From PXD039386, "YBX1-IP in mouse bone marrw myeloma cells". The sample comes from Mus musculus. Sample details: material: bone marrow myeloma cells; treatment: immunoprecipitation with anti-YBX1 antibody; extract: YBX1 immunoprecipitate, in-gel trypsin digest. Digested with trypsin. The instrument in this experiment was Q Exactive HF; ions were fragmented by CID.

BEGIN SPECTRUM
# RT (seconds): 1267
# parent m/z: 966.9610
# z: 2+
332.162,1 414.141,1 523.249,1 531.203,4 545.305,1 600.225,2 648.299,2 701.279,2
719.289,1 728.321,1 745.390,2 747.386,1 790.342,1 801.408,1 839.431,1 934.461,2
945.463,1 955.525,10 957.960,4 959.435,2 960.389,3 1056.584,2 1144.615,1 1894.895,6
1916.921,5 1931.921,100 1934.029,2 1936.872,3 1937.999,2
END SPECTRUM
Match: [+57.0215]-SPSDSSTASTPIAEQIER 35%; alternatively none of these 65%
Observed mass: 1931.907 Da
Fragment annotation: 955.525: y8, 531.203: b5, 957.960: parent-H2O^2+, 960.389: b10-H2O, 1056.584: y9, 600.225: b6-H2O, 701.279: b7-H2O, 745.390: y6, 545.305: y4, 719.289: b7